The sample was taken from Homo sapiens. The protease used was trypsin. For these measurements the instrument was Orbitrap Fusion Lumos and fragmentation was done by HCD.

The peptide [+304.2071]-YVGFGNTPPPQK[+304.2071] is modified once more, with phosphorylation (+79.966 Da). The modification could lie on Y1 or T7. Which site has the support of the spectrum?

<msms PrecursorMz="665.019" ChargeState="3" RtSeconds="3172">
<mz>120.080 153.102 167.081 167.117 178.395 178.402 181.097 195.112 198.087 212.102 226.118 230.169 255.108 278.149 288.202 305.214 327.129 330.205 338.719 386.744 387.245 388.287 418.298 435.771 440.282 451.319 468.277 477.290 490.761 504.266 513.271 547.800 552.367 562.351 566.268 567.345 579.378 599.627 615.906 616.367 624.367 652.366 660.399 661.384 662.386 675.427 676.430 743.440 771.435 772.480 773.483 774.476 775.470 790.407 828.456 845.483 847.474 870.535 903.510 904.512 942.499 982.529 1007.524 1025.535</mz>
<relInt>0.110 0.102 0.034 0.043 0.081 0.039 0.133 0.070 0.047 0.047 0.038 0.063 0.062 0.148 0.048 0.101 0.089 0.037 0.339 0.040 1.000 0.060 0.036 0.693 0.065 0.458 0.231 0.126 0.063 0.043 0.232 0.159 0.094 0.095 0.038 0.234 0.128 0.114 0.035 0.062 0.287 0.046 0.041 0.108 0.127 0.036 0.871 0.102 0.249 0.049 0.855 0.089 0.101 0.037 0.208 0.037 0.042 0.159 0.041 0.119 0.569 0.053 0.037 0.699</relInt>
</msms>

T7 accounts for b3 at 624.367, b4 at 771.435 and b6 at 942.499, which Y1 cannot do. The modification is assigned to T7: [+304.2071]-YVGFGNT[+79.9663]PPPQK[+304.2071].

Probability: 0.99
Explained peaks: y1 +K[+304.2071] at 451.319; y2 +Q at 579.378; y3 +P at 676.430; y3(2+) at 338.719; y4 +P at 773.483; y4(2+) at 387.245; y5 +P at 870.535; y5(2+) at 435.771; b1 +[+304.2071]-Y at 468.277; b2 +V at 567.345; b3 +G at 624.367; b4 +F at 771.435; b5 +G at 828.456; b6 +N at 942.499; y2-17 at 562.351; y3-17(2+) at 330.205; y6-98(2+) at 477.290; b7-98 at 1025.535; a1 at 440.282; a4 at 743.440; internal PP-28 at 167.117; internal PP at 195.112; internal PQ at 226.118; F immonium at 120.080; tag ion at 305.214